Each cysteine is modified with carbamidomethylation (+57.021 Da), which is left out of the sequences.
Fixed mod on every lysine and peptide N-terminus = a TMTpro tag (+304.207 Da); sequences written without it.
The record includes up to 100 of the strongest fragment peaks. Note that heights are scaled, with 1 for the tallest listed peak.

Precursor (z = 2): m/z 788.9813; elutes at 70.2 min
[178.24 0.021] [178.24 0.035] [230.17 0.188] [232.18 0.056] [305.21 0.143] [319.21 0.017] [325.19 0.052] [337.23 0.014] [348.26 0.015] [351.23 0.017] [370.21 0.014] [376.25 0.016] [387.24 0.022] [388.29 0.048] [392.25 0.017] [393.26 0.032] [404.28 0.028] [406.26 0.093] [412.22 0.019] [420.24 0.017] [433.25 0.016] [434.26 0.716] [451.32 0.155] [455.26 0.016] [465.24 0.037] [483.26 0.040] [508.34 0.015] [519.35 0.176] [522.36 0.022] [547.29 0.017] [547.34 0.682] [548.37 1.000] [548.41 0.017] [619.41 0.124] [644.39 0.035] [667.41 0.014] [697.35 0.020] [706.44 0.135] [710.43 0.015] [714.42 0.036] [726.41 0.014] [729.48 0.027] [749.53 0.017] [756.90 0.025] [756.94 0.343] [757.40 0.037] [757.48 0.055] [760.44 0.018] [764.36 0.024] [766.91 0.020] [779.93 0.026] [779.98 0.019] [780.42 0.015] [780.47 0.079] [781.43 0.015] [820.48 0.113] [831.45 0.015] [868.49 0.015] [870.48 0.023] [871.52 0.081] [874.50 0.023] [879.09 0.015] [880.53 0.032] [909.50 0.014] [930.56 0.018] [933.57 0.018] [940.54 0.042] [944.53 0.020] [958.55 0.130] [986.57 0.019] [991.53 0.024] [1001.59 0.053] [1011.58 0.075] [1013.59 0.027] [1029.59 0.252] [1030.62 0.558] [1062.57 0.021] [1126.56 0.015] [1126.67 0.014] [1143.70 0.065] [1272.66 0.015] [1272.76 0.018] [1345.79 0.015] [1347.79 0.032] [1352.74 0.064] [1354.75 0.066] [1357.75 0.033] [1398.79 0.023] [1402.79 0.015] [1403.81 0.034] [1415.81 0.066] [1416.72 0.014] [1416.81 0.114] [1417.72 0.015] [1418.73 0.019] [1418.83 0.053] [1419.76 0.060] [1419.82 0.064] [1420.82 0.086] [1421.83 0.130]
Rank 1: EIPLNSAPK (near certain)
Modified residues: only the fixed ones; Chemical formula: C59[13C]14H123N13[15N]4O20; Theoretical neutral mass: 1575.9481 Da; Intensity explained: 67%; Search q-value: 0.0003; Protein match: Protein SYS1 homolog (SYS1, Q8N2H4); Stretches of unproven order: none
What each peak is: intact tag 305.21, int(PLN) 325.19, a1 406.26, int(PLNS) 412.22, b1 434.26, y1 451.32, int(PLNSA) 483.26, a2 519.35, b2 547.34, y2 548.37, y3 619.41, b3 644.39, y4 706.44, a4 729.48, b4 757.48, precursor-H2O 2+ 779.98, precursor-NH3 2+ 780.47, y5 820.48, b5 871.52, a6 930.56, y6 933.57, b6-H2O 940.54, b6 958.55, a7 1001.59, b7-H2O 1011.58, y7-NH3 1013.59, b7 1029.59, y7 1030.62, y8-NH3 1126.67, y8 1143.70

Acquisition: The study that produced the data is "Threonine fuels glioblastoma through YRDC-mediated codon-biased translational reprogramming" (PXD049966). Derived from Homo sapiens. Experimental condition: strain: GSC456; material: glioblastoma stem cells; health: glioblastoma; fraction: 04. The proteins underwent trypsin digestion. The spectra come from Orbitrap Fusion Lumos, and fragmentation was by HCD.